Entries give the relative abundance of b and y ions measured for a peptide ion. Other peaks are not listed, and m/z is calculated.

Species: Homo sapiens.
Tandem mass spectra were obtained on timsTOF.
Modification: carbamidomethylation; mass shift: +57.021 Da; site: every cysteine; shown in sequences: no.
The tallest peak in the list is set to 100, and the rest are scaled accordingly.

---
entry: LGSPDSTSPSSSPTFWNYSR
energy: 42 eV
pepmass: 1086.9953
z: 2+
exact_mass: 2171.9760
mz_values: [470.225, 1331.601, 658.304, 745.336, 539.257, 557.257, 725.337, 1448.654, 1428.654, 1070.505]
intensity_values: [100, 99, 98, 92, 83, 77, 74, 58, 34, 31]
ion: ["b5", "y11", "b7", "b8", "y4", "b6", "y5", "b15", "y12", "y8"]

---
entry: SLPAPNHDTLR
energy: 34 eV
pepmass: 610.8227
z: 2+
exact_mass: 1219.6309
mz_values: [852.432, 298.176, 923.469, 504.278, 641.337, 755.379, 1020.522]
intensity_values: [100, 84, 76, 44, 38, 28, 24]
ion: ["y7", "b3", "y8", "y4", "y5", "y6", "y9"]

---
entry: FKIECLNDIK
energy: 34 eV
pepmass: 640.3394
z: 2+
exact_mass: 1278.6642
mz_values: [518.297, 260.197, 1004.508, 891.424, 375.224, 762.381, 1133.566, 1132.603, 276.171, 1020.482, 791.412, 602.351, 489.267, 678.328]
intensity_values: [100, 99, 79, 76, 75, 70, 66, 62, 58, 54, 51, 40, 36, 36]
ion: ["b4", "y2", "y8", "y7", "y3", "y6", "b9", "y9", "b2", "b8", "b6", "y5", "y4", "b5"]

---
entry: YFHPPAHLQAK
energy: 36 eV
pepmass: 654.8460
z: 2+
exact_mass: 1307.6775
mz_values: [861.494, 448.198, 596.352, 764.441, 1091.542, 346.208, 998.553, 545.251]
intensity_values: [100, 92, 45, 38, 37, 36, 36, 32]
ion: ["y8", "b3", "y5", "y7", "b9", "y3", "y9", "b4"]

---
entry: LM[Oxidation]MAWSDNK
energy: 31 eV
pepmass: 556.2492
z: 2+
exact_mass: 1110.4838
mz_values: [851.343, 851.372, 998.407, 376.183, 649.294, 261.156, 392.167, 736.316, 463.215, 649.284]
intensity_values: [100, 84, 74, 64, 35, 30, 29, 26, 25, 24]
ion: ["b7", "y7", "y8", "y3", "y5", "y2", "b3", "b6", "y4", "b5"]